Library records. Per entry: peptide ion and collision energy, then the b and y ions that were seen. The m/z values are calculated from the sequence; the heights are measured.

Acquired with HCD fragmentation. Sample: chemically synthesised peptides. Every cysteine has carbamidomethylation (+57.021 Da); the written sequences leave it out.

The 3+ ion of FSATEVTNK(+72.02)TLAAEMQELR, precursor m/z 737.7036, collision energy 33
175.119   230 y1
235.108   156 b2
288.203   209 y2
306.145   25 b3
407.193   41 b4
417.246   130 y3
525.759   70 b9++
536.235   59 b5
545.304   210 y4
576.283   27 b10++
635.304   108 b6
676.345   445 y5
736.351   38 b7
738.380   561 y12++
805.387   460 y6
850.394   44 b8
876.424   764 y7
947.461   1000 y8
1032.518   26 y18++
1050.510   63 b9
1060.546   426 y9
1151.558   58 b10
1161.593   260 y10
1264.642   24 b11
1361.709   23 y11

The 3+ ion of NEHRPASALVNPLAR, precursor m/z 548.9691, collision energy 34
175.119   574 y1
228.650   215 y4++
244.093   84 b2
246.156   72 y2
269.130   22 b4++
285.672   43 y5++
353.175   59 b6++
359.240   97 y3
381.152   67 b3
396.691   146 b7++
432.210   486 b8++
456.293   1000 y4
488.752   300 b9++
537.253   70 b4
538.286   42 b10++
570.336   898 y5
595.307   43 b11++
632.878   149 y12++
669.404   560 y6
701.407   476 y13++
705.343   101 b6
765.929   55 y14++
782.488   148 y7
792.375   68 b7
853.525   36 y8
863.412   491 b8
940.557   58 y9
976.496   484 b9
1075.564   92 b10
1108.647   107 y11
1189.607   53 b11

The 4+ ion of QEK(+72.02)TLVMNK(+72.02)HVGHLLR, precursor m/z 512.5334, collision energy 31
175.119   438 y1
258.108   68 b2
269.677   23 y4++
277.836   11 y7+++
288.203   214 y2
298.187   36 y5++
336.682   33 b5++
344.542   39 y8+++
347.722   30 y6++
382.556   16 y9+++
386.216   5 b6++
401.287   188 y3
416.251   405 y7++
426.236   172 y10+++
458.225   81 b3
459.259   69 y11+++
484.922   9 b11+++
496.954   32 y12+++
516.309   287 y8++
530.636   64 y13+++
538.346   66 y4
559.272   254 b4
573.331   453 y9++
595.367   529 y5
597.342   50 y14+++
638.851   1000 y10++
640.356   39 y15+++
672.356   96 b5
688.385   349 y11++
694.436   273 y6
744.927   52 y12++
771.425   86 b6
795.451   201 y13++
831.495   277 y7
1031.611   32 y8
1145.654   6 y9
1276.694   4 y10

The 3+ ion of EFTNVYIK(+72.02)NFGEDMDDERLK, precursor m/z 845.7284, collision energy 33
147.113   501 y1
260.197   193 y2
277.118   211 b2
545.341   358 y4
604.267   81 y10++
660.367   201 y5
677.801   117 y11++
775.394   146 y6
834.880   167 y13++
906.435   230 y7
1021.462   118 y8
1150.505   146 y9
1203.568   1000 y19++
1207.526   430 y10
1354.594   238 y11
1468.637   198 y12

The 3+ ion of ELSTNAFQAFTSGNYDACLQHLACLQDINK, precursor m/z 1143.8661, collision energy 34
147.113   1000 y1
243.134   434 b2
261.156   542 y2
330.166   465 b3
374.240   601 y3
961.477   453 y8
1074.561   450 y9
1211.620   617 y10